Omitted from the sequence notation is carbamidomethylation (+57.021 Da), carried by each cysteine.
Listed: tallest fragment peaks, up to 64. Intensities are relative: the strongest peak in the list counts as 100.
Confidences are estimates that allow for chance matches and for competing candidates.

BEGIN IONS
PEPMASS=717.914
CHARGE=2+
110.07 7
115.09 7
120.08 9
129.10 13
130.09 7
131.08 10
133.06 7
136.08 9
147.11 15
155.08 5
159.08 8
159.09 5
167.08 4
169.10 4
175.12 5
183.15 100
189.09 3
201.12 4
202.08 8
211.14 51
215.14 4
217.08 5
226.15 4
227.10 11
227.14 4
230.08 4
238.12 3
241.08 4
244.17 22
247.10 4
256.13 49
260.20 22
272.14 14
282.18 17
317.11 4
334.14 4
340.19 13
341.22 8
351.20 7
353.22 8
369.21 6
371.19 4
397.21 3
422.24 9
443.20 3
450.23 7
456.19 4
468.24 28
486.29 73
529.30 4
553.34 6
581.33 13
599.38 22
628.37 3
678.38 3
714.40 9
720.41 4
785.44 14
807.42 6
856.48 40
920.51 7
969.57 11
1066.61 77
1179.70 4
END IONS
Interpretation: SAPLPLAADIPEIK (99%)
Modified residues: none | Calculated mass: 1433.8130 Da | Backbone bonds with an ion: 11 of 13 | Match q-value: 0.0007 | Peptide ends: one end was not made by the enzyme | Stretches of unproven order: S1-A2, P11-E12
Fragment annotation: 129.10 -> y1-H2O | 130.09 -> y1-NH3 | 131.08 -> a2 | 147.11 -> y1 | 159.08 -> b2 | 169.10 -> internal-AP | 183.15 -> internal-PL-CO | 211.14 -> internal-PL | 227.10 -> internal-PE | 238.12 -> b3-H2O | 256.13 -> b3 | 260.20 -> y2 | 282.18 -> internal-APL | 340.19 -> internal-IPE | 341.22 -> a4 | 351.20 -> b4-H2O | 353.22 -> internal-PLAA | 369.21 -> b4 | 371.19 -> internal-LAAD | 397.21 -> internal-ADIP | 468.24 -> internal-PLAAD | 486.29 -> y4 | 581.33 -> internal-PLAADI | 599.38 -> y5 | 714.40 -> y6 | 785.44 -> y7 | 856.48 -> y8 | 969.57 -> y9 | 1066.61 -> y10 | 1179.70 -> y11

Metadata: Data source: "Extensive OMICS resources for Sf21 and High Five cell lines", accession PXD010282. Species in the dataset: Spodoptera frugiperda and Trichoplusia ni. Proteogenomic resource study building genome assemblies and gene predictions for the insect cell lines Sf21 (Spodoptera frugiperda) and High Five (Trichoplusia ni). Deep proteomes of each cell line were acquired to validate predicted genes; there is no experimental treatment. Sample conditions: strain: Sf21; material: cells; extract: tryptic peptides, high pH reversed-phase prefractionated; method: MaxQuant Andromeda peak list, HCD FTMS. The digestion used trypsin. Multiply charged fragments may be listed at their singly charged m/z, since the data were charge-deconvoluted.